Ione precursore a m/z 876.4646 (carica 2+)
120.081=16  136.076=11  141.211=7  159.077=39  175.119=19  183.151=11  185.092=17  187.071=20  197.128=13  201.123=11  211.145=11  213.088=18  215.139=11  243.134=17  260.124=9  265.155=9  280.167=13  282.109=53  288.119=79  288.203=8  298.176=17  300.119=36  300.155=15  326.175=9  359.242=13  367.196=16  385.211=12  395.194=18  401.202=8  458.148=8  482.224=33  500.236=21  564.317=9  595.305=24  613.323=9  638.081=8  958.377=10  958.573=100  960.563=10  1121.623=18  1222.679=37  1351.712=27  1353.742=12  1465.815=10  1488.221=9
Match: TGEIETYPLFLEAIR
Certainty: 99%
Could also be: nothing close
Mods: none
Formula: C81H126N18O25
Matched intensity: 53%
Bonds covered: 9 of 14
Neutral mass: 1750.915 Da
Peaks accounted for: 175.119 (y1); 288.203 (y2); 359.242 (y3); 958.573 (y8); 1121.623 (y9); 1222.679 (y10); 1351.712 (y11); 159.077 (b2); 288.119 (b3); 401.202 (b4); 260.124 (a3); 183.151 (internal PL-CO); 187.071 (internal GE); 211.145 (internal PL); 215.139 (internal EI-CO); 243.134 (internal EI); 300.155 (internal GEI); 120.081 (imm F); 136.076 (imm Y)

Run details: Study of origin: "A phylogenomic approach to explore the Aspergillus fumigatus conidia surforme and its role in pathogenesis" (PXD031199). Conditions of this sample: material: conidial surface peptides (trypsin shaving); medium: potato dextrose agar. Protein cleavage by trypsin. These spectra were measured on Q Exactive HF.